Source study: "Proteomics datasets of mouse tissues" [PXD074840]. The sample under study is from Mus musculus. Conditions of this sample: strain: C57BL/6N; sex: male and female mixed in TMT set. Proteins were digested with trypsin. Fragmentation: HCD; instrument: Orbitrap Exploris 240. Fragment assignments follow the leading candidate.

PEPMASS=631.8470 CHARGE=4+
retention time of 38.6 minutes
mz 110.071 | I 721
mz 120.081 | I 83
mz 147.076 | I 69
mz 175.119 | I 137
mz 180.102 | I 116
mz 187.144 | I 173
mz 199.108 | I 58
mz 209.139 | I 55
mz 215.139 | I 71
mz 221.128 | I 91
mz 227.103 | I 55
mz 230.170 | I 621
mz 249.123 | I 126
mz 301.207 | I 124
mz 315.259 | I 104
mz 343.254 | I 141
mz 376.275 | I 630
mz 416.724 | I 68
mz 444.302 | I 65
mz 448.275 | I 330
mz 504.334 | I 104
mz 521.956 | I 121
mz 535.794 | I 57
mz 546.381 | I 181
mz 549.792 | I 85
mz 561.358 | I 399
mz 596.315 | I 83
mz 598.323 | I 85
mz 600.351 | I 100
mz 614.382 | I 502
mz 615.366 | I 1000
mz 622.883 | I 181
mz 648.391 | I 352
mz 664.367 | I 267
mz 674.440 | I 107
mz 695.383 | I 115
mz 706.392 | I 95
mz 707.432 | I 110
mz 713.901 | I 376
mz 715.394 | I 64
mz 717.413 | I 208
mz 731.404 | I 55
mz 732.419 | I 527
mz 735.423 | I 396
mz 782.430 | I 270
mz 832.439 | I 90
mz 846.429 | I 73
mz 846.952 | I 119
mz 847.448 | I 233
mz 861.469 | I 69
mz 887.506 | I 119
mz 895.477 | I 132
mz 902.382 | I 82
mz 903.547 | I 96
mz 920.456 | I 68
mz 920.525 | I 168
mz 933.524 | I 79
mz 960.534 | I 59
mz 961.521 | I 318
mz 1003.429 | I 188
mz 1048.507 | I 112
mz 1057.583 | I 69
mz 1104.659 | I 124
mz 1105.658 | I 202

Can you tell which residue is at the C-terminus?
Q = glutamine.

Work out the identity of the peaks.
110.071 -> Imm-H, 120.081 -> Imm-F, 147.076 -> y1, 199.108 -> internal PE-CO, 227.103 -> internal PE, 230.170 -> cleaved tag, 301.207 -> b1, 448.275 -> b2, 504.334 -> y2, 521.956 -> y12 3+, 549.792 -> b8 2+, 561.358 -> b3, 598.323 -> b14 3+, 648.391 -> b4, 664.367 -> y10 2+, 707.432 -> a5, 713.901 -> y11 2+, 715.394 -> y5-NH3, 717.413 -> b5-H2O, 732.419 -> y5, 735.423 -> b5, 782.430 -> y12 2+, 846.952 -> y13 2+, 847.448 -> y6, 895.477 -> y14 2+, 933.524 -> a7, 960.534 -> y7, 961.521 -> b7, 1057.583 -> y8

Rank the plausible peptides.
(tmt)-AFLSSPEHVNRPIN(deam)GNGK(tmt)Q 95%